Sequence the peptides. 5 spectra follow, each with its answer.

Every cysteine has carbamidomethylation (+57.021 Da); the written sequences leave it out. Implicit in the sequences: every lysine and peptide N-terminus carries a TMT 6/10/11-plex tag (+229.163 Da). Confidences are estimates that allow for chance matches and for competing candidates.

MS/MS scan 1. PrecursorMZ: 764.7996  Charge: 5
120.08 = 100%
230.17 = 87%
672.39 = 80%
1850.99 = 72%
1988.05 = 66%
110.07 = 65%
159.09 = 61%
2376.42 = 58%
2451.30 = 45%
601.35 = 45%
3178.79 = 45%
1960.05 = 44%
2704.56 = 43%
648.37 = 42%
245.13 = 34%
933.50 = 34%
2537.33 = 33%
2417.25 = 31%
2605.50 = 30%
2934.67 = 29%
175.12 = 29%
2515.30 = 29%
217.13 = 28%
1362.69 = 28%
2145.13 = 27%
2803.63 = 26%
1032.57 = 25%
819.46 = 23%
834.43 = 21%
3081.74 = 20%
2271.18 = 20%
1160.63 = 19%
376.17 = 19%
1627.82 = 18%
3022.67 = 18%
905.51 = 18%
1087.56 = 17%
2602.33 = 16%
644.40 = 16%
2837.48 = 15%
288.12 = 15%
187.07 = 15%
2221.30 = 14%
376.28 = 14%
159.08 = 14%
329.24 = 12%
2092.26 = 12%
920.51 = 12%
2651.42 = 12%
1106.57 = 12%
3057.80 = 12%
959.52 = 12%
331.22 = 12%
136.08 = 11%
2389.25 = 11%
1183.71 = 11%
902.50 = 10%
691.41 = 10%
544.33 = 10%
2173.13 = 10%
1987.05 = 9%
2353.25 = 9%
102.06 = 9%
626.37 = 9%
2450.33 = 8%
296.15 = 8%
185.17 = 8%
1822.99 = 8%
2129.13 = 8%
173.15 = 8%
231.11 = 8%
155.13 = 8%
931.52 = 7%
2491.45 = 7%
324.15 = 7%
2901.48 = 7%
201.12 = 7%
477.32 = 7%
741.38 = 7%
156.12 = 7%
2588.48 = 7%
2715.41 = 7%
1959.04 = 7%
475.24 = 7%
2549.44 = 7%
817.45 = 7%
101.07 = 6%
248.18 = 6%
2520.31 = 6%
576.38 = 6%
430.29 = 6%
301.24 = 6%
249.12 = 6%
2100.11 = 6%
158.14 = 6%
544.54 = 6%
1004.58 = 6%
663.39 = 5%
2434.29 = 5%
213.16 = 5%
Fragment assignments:
175.12,y1+ +R
331.22,y2+ +R
741.38,y6+
1627.82,y14+
2100.11,y16+ +KD
2417.25,y19+ +GM[Oxidation]I
329.24,b1+ +V
430.29,b2+ +T
544.33,b3+ +N
601.35,b4+ +G
672.39,b5+ +A
819.46,b6+ +F
920.51,b7+ +T
1106.57,b9+ +GE
2353.25,y19-CH4SO+
2537.33,y21-CH4SO+
902.50,b7-H2O+
959.52,b8-H2O+
301.24,a1+
644.40,a5+
288.12,TGE internal
102.06,Imm-E
110.07,Imm-H
120.08,Imm-F
159.09,Imm-W
230.17,tag ion
Best hit: VTNGAFTGEISPGM[Oxidation]IKDCGATWVVLGHSERR
Assignment confidence: 85%
Formula: C160[13C]8H269N45[15N]2O50S2
Monoisotopic mass: 3818.9602 Da
Source protein: Triosephosphate isomerase (TPI1, P60174)
Species: Homo sapiens

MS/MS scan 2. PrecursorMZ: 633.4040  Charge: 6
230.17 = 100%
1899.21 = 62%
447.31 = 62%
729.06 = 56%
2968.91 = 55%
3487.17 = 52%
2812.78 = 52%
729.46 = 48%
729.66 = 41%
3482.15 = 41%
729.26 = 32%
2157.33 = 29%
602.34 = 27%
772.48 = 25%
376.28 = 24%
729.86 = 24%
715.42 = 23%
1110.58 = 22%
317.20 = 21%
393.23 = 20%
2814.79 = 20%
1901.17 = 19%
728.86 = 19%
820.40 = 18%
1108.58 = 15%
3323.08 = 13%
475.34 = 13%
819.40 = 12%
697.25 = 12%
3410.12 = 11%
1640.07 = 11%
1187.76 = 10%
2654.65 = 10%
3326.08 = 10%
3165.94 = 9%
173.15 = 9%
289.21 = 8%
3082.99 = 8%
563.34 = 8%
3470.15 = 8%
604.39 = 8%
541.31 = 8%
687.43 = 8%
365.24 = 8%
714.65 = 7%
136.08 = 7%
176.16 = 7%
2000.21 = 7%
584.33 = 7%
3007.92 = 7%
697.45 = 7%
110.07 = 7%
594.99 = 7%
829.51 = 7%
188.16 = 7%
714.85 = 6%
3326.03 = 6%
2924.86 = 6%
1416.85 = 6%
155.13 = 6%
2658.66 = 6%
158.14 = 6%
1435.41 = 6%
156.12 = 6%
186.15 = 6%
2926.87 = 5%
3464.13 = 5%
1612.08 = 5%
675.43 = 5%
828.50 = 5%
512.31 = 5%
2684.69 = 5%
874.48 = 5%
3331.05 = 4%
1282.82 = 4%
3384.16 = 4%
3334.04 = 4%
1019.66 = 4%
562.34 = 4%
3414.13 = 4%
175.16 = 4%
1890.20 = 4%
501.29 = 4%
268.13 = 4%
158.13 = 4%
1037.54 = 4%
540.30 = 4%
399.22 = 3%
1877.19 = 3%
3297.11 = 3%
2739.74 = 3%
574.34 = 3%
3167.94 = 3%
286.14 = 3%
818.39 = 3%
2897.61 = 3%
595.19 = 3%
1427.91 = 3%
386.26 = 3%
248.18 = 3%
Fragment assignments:
376.28,y1+ +K
475.34,y2+ +V
604.39,y3+ +E
675.43,y4+ +A
772.48,y5+ +P
1416.85,y9+
317.20,b1+ +S
501.29,b3+ +PS
602.34,b4+ +T
715.42,b5+ +L
828.50,b6+ +L
1282.82,b8+ +PK
1640.07,b9+ +K
584.33,b4-H2O+
289.21,a1+
386.26,a2+
574.34,a4+
687.43,a5+
1612.08,a9+
230.17,tag ion
Best hit: SPSTLLPKKPTAIKTEGKPAEVK
Assignment confidence: 90%
Formula: C157[13C]24H310N34[15N]6O45
Monoisotopic mass: 3794.3826 Da
Source protein: Microtubule-associated protein 4 (MAP4, P27816)
Species: Homo sapiens

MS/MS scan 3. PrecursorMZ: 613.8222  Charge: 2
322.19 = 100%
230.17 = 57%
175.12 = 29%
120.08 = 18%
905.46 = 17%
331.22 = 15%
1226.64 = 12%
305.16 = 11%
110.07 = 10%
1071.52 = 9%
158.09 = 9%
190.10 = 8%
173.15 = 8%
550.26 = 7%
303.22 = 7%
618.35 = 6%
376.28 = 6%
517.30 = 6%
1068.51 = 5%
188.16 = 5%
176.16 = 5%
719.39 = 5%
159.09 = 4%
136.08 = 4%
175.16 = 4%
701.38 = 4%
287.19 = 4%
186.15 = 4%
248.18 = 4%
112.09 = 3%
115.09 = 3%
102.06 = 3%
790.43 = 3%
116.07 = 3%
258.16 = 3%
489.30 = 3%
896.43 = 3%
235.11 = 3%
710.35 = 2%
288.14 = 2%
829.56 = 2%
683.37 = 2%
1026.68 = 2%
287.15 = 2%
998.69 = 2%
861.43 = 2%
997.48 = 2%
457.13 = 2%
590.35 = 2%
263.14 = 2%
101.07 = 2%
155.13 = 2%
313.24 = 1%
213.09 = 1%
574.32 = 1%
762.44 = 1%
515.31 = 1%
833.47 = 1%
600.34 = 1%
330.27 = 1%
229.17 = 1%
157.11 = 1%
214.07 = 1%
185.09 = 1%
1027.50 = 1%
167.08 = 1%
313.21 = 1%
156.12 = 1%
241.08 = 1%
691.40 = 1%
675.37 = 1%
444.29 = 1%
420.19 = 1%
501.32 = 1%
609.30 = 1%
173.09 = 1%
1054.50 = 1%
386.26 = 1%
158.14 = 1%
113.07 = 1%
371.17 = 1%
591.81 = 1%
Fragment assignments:
175.12,y1+ +R
322.19,y2+ +F
609.30,y5+ +TAD
710.35,y6+ +T
896.43,y7+ +W
331.22,b1+ +T
517.30,b2+ +W
618.35,b3+ +T
719.39,b4+ +T
790.43,b5+ +A
905.46,b6+ +D
157.11,y1-H2O+
158.09,y1-NH3+
305.16,y2-NH3+
420.19,y3-NH3+
600.34,b3-H2O+
701.38,b4-H2O+
303.22,a1+
489.30,a2+
590.35,a3+
691.40,a4+
762.44,a5+
1226.64,precursor+
173.09,TA internal
288.14,WT internal
112.09,Imm-R-NH3
120.08,Imm-F
159.09,Imm-W
230.17,tag ion
Best hit: TWTTADFR
Assignment confidence: 99%
Formula: C53[13C]4H84N13[15N]O16
Monoisotopic mass: 1225.6294 Da
Source protein: A-kinase anchor protein 8-like (AKAP8L, Q9ULX6)
Species: Homo sapiens

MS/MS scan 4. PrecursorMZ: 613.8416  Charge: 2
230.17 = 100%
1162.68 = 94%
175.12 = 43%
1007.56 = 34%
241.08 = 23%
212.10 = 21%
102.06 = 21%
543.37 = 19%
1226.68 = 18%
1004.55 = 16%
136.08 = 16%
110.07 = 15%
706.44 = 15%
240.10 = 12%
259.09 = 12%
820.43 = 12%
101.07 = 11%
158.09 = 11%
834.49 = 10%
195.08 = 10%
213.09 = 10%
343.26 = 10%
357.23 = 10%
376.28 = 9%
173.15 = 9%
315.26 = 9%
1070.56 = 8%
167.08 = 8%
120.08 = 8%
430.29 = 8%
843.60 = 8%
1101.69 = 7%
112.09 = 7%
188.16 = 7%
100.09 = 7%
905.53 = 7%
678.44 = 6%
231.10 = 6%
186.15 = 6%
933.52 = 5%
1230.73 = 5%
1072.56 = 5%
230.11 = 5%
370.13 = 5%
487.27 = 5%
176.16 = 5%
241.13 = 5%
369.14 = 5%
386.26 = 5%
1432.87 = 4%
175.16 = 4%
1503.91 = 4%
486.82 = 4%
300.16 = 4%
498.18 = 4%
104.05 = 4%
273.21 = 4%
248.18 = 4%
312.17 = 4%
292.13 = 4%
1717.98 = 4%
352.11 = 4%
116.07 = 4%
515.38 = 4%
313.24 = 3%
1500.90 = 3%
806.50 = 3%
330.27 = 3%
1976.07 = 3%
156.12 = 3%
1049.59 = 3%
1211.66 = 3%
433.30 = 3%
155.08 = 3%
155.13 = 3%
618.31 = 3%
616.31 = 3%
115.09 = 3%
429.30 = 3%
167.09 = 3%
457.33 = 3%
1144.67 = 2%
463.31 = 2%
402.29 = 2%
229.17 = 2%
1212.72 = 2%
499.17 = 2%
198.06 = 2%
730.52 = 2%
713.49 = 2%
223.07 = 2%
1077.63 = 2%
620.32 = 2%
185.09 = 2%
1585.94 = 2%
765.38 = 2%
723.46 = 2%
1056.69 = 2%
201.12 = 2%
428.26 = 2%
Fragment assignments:
175.12,y1+ +R
343.26,b1+ +L
430.29,b2+ +S
543.37,b3+ +L
706.44,b4+ +Y
834.49,b5+ +Q
905.53,b6+ +A
158.09,y1-NH3+
620.32,y5-CH4SO+
820.43,y7-CH4SO+
315.26,a1+
402.29,a2+
515.38,a3+
678.44,a4+
806.50,a5+
1226.68,precursor+
101.07,Imm-Q
104.05,Imm-M
112.09,Imm-R-NH3
136.08,Imm-Y
230.17,tag ion
Best hit: LSLYQAM[Oxidation]R
Assignment confidence: 99%
Formula: C51[13C]4H92N13[15N]O15S
Monoisotopic mass: 1225.6692 Da
Source protein: Epiplakin (EPPK1, P58107)
Species: Homo sapiens

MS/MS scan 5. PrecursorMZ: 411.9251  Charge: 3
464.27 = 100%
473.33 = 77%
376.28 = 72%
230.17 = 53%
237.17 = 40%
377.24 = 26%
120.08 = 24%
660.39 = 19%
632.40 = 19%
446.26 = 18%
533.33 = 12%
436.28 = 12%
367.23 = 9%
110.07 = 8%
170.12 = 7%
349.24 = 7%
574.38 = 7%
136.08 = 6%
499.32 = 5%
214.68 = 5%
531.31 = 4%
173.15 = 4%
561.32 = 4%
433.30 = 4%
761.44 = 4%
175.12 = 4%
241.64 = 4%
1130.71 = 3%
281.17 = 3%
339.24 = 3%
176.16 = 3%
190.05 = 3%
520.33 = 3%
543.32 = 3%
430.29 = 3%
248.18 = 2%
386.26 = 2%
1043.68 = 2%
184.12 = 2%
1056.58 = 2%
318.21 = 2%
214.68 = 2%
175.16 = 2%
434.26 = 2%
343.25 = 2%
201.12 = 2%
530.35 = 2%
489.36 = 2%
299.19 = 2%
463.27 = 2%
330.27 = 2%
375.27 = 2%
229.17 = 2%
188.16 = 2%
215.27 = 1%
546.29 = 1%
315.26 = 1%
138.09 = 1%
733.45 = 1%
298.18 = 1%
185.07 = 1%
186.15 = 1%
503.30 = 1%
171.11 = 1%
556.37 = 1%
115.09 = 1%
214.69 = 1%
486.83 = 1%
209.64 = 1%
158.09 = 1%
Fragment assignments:
376.28,y1+ +K
473.33,y2+ +P
237.17,y2++
574.38,y3+ +T
377.24,b1+ +F
464.27,b2+ +S
561.32,b3+ +P
660.39,b4+ +V
761.44,b5+ +T
556.37,y3-H2O+
446.26,b2-H2O+
543.32,b3-H2O+
349.24,a1+
436.28,a2+
533.33,a3+
632.40,a4+
733.45,a5+
201.12,VT internal
298.18,PVT internal
120.08,Imm-F
230.17,tag ion
Best hit: FSPVTPK
Assignment confidence: 99%
Formula: C53[13C]8H98N10[15N]2O14
Monoisotopic mass: 1232.7535 Da
Source protein: Zyxin (ZYX, Q15942)
Species: Homo sapiens

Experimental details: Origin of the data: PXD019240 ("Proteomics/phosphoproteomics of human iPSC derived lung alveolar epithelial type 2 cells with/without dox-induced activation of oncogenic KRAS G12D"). Taxonomy: Homo sapiens. Digested with trypsin. Instrument of acquisition: Q Exactive HF-X. The software merged each recognised isotope cluster into one peak at charge 1.